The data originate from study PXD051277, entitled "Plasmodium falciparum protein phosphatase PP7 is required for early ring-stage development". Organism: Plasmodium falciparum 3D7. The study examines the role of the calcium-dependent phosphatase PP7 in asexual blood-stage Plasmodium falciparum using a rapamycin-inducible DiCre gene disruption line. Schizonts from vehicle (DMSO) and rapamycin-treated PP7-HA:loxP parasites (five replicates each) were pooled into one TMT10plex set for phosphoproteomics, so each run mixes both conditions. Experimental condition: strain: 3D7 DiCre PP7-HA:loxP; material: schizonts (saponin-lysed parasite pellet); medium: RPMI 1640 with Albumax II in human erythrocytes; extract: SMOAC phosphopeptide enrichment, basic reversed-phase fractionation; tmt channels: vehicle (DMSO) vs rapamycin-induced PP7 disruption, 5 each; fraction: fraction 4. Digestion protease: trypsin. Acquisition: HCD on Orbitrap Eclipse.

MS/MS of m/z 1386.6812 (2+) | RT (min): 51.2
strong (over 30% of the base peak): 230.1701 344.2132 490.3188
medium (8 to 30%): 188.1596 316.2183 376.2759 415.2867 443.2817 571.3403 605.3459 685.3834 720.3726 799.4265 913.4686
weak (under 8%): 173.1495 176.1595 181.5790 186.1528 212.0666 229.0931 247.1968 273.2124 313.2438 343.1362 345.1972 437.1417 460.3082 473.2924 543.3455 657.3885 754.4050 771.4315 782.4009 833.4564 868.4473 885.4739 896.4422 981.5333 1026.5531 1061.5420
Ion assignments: 229.0931 = int(NN), 230.1701 = cleaved tag, 316.2183 = a1, 343.1362 = int(NNN), 344.2132 = b1, 376.2759 = y1, 415.2867 = a2, 443.2817 = b2, 473.2924 = y2-NH3, 490.3188 = y2, 543.3455 = a3, 571.3403 = b3, 605.3459 = y3, 657.3885 = a4, 685.3834 = b4, 720.3726 = y4, 771.4315 = a5, 782.4009 = b5-NH3, 799.4265 = b5, 833.4564 = y5, 885.4739 = a6, 896.4422 = b6-NH3, 913.4686 = b6, 1026.5531 = b7, 1061.5420 = y7
Leading candidate: (+229.16)-NVQNNNIENNNVDNNIDDNK(+229.16)
Assignment confidence: 99%
Modifications: a TMT 6/10/11-plex tag on the N-terminus and a TMT 6/10/11-plex tag on K20; Monoisotopic mass: 2771.3476 Da; Precursor error: +0.1 ppm; Explained intensity: 86%; Backbone bonds with an ion: 13 of 19; Residues whose order the peaks leave open: E8-D13